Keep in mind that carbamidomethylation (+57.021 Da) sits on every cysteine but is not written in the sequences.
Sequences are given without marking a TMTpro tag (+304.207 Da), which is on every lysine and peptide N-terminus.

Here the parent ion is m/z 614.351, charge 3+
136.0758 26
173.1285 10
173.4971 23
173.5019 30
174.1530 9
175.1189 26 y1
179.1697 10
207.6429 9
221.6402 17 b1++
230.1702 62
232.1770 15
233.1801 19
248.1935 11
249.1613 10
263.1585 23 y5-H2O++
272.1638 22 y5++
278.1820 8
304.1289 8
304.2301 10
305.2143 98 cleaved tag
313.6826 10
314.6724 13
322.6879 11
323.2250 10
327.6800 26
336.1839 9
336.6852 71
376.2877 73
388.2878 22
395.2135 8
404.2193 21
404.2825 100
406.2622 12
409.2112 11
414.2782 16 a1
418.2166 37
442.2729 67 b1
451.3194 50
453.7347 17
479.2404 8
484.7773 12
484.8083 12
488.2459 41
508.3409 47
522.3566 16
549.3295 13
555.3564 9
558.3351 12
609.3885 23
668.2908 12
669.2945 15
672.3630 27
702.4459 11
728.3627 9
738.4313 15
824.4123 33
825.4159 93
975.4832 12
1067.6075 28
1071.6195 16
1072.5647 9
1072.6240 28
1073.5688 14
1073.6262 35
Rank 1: HVACGISLVGTPGLR
Reliability: possible
Alternative assignments: none found
Neutral mass: 1840.031 Da

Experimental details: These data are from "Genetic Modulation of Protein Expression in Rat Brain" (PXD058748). Sampled organism(s): Rattus norvegicus. Sample details: material: whole brain. Enzyme used for proteolysis: trypsin. Run on Orbitrap Fusion, fragmented with HCD.